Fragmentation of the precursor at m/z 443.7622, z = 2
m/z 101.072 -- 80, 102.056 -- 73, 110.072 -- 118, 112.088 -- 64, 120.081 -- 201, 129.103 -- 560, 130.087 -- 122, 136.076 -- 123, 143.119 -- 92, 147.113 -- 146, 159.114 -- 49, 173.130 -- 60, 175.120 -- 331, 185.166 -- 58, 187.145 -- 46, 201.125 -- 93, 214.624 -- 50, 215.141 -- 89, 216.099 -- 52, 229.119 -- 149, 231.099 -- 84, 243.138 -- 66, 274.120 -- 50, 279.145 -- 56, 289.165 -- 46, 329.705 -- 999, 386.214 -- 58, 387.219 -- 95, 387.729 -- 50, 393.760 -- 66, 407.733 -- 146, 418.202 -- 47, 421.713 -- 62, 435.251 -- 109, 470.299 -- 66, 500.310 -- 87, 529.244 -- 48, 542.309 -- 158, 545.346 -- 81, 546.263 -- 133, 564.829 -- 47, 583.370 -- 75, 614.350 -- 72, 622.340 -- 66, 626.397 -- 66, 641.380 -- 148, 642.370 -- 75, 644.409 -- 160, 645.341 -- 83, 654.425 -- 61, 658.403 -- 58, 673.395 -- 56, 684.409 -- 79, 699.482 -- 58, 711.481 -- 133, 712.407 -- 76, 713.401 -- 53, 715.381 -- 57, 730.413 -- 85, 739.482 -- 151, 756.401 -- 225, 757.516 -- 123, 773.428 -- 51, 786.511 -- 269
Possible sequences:
- LDVVRER [0.65]
- something else [0.35]
Precursor neutral mass: 885.510 Da
Fragment annotation:
* 102.06 = E immonium
* 112.09 = R-NH3 immonium
* 175.12 = y1
* 201.13 = a2
* 229.12 = b2
* 329.71 = y5++
* 387.22 = y6++
* 435.25 = precursor-NH3++
* 542.31 = y4-NH3
* 641.38 = y5-NH3
* 658.40 = y5
* 684.41 = a6
* 712.41 = b6
* 756.40 = y6-NH3
* 773.43 = y6

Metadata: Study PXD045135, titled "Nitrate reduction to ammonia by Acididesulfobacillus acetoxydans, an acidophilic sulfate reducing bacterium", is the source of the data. The sample was obtained from Acididesulfobacillus acetoxydans. Conditions of this sample: strain: DSM 29876; material: cells; medium: anoxic basal medium with glycerol and yeast extract; time: mid-exponential phase; treatment: sulfate as electron acceptor (20 mM sulfate). The digestion used trypsin. Instrument = Orbitrap Exploris 480; fragmentation = HCD.